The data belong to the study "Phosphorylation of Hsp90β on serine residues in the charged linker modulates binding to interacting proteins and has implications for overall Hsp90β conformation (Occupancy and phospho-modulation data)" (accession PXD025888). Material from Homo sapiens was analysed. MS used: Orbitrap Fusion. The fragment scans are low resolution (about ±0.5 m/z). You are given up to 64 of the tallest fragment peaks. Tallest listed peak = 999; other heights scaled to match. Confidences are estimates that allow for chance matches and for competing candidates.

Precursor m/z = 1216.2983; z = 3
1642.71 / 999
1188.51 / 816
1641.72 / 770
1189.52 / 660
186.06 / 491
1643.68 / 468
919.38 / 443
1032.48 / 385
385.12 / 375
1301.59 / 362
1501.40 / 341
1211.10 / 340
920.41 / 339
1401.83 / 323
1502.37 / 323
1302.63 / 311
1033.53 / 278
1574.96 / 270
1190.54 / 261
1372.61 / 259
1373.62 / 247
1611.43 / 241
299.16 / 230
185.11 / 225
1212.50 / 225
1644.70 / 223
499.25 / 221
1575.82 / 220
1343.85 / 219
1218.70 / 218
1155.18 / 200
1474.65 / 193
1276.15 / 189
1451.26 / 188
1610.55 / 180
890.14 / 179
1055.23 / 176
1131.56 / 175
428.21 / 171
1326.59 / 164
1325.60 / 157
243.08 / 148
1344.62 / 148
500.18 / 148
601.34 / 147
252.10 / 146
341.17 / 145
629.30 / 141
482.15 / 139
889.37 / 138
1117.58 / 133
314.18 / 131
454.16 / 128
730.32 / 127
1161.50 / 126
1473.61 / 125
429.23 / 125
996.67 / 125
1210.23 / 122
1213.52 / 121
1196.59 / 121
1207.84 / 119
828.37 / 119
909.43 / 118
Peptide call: ANLEAFTVDK[+8.0142]DITLTNDK[+8.0142]PATAIGVIGNFTDAER[+10.0083] [0.99]
Mass error: -0.2 ppm; Explained intensity: 62%; Source protein: Kinesin-1 heavy chain (KIF5B, P33176); Protein positions: 385-418; Protein's organism: Homo sapiens; Neutral mass: 3645.873 Da
Fragment annotation: 185.11 -> y(1)+, 186.06 -> b(2)+, 299.16 -> b(3)+, 314.18 -> y(2)+, 385.12 -> y(3)+, 428.21 -> b(4)+, 482.15 -> b(5)-NH3+ or y(4)-H2O+, 499.25 -> b(5)+, 500.18 -> y(4)+, 601.34 -> y(5)+, 629.30 -> b(6)-NH3+, 730.32 -> b(7)-NH3+ or y(6)-H2O+, 828.37 -> b(8)-H2O+, 889.37 -> y(17)++, 919.38 -> y(8)+, 1032.48 -> y(9)+, 1033.53 -> y(9)+ M+1, 1131.56 -> y(10)+, 1161.50 -> y(22)++, 1188.51 -> y(11)+, 1189.52 -> y(11)+ M+1, 1210.23 -> precursor-H2O+++, 1212.50 -> b(11)+, 1213.52 -> b(11)+ M+1, 1276.15 -> y(24)++, 1301.59 -> y(12)+, 1302.63 -> y(12)+ M+1, 1325.60 -> b(12)+, 1326.59 -> b(12)+ M+1, 1343.85 -> y(25)++, 1372.61 -> y(13)+, 1373.62 -> y(13)+ M+1, 1451.26 -> y(27)++, 1473.61 -> y(14)+, 1501.40 -> y(28)++, 1574.96 -> y(29)++, 1610.55 -> y(30)++, 1641.72 -> y(16)+